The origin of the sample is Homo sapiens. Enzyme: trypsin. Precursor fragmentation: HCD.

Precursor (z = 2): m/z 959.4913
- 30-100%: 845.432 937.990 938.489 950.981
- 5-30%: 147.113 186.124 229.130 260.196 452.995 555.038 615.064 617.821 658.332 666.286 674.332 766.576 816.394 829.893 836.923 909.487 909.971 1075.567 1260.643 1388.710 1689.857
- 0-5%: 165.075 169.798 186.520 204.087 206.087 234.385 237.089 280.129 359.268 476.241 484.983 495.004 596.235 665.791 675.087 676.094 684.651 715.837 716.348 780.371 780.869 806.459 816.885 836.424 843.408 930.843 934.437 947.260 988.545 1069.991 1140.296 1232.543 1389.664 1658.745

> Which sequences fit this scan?
1) [Carbamyl]-GKPGFQGQSSSQAQQVIK (0.99)

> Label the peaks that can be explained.
147.113 [y1+] | 260.196 [y2+] | 359.268 [y3+] | 988.545 [y9+] | 1075.567 [y10+] | 1260.643 [y12+] | 1388.710 [y13+] | 1689.857 [y16+] | 845.432 [y16++] | 909.487 [y17++] | 229.130 [b2+] | 658.332 [b6+] | 843.408 [b8+] | 1232.543 [b12+] | 716.348 [b14++] | 780.371 [b15++] | 829.893 [b16++] | 836.424 [y16-H2O++] | 836.923 [y16-NH3++] | 950.981 [prec-NH3++] | 780.869 [b15++ iso1]

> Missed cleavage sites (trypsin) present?
Zero.

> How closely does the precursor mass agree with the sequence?
theoretical_mz=959.4925; error=-1.2 ppm.

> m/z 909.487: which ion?
For m/z 909.487, the assignment is y17++: the last 17 residues (KPGFQGQSSSQAQQVIK), charge 2+.